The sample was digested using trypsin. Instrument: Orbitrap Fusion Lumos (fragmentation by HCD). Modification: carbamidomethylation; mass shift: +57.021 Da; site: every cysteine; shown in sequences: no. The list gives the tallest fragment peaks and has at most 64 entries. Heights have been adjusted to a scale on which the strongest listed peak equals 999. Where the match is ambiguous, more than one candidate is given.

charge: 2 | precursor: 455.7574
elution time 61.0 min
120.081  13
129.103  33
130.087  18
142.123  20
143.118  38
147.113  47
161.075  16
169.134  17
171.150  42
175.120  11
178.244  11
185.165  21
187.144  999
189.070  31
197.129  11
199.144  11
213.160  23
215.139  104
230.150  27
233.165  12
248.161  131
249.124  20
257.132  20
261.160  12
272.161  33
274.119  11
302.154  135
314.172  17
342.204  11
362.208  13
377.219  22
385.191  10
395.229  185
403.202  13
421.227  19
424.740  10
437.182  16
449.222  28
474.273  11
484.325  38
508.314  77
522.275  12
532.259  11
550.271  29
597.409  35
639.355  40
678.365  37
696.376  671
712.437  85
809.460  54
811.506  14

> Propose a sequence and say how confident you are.
* TLGMIFTK	99%

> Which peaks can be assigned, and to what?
{"a2": 187.14, "y6": 696.38, "y3": 395.23, "internal LGM": 302.15, "y2": 248.16, "b2": 215.14, "y4": 508.31, "y7": 809.46, "y1": 147.11, "y5": 639.36, "y6-H2O": 678.37, "y1-H2O": 129.10, "b3": 272.16, "internal GM": 189.07, "internal GMIF": 449.22, "y2-H2O": 230.15, "y3-H2O": 377.22, "internal FT": 249.12, "y1-NH3": 130.09, "internal GM-CO": 161.08, "internal IFT": 362.21, "Imm-F": 120.08, "b4": 403.20, "internal IF": 261.16, "internal IF-CO": 233.17, "b2-H2O": 197.13, "b4-H2O": 385.19}

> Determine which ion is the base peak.
m/z 187.144 is labelled a2, which refers to the first 2 residues (TL), charge 1+, minus CO.